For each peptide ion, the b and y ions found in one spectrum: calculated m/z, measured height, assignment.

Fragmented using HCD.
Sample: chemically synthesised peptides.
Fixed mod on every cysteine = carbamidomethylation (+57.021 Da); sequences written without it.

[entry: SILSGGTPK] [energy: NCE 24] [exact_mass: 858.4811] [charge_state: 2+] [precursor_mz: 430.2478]
           mz rel. int. [%]           ion
      659.372           100            y7
      201.123            45            b2
      546.288            42            y6
      330.190            10          y7^2
      459.256            10            y5
      244.166             6            y2
      314.207             6            b3
      401.239             2            b4

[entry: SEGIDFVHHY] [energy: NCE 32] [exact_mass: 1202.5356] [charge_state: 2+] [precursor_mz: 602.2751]
           mz rel. int. [%]           ion
      817.363           100            y6
      274.103            93            b3
      217.082            86            b2
      319.140            75            y2
      987.468            68            y8
      456.199            64            y3
      182.081            46            y1
      702.336            30            y5
      555.267            18            y4
      494.238            13          y8^2
      409.185            11          y6^2
      930.447            11            y7
      465.727             5          y7^2
      387.187             4            b4

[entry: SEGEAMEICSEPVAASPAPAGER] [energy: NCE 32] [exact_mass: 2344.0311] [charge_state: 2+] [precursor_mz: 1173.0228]
           mz rel. int. [%]           ion
     1122.590           100           y12
     1498.695            54           y15
      697.363            41            y7
      784.395            37            y8
      926.469            34           y10
      529.273            25            y5
     1338.665            22           y14
     1611.780            19           y16
      855.432            18            y9
      734.266            12            b7
     1251.633            11           y13
      474.183             8            b5
     1740.822             8           y17
      175.119             7            y1
      847.350             6            b8
      274.103             5            b3
      403.146             5            b4
      605.224             5            b6
      217.082             4            b2
     1007.381             4            b9
     1223.455             4           b11
      600.310             3            y6
     1025.537             3           y11

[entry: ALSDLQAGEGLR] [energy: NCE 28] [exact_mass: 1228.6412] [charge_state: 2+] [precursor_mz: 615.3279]
           mz rel. int. [%]           ion
     1045.527           100           y10
      602.326            93            y6
      730.384            89            y7
      531.289            59            y5
      185.128            46            b2
      387.187            32            b4
      843.468            31            y8
      958.495            28            y9
      175.119            21            y1
      345.224            15            y3
      500.271            15            b5
      272.160            13            b3
      523.267             8         y10^2
      474.267             7            y4
      628.330             7            b6
      699.367             7            b7
      422.238             6          y8^2
      579.809             4         y11^2
     1055.537             3           b11
      288.203             1            y2
      365.696             1          y7^2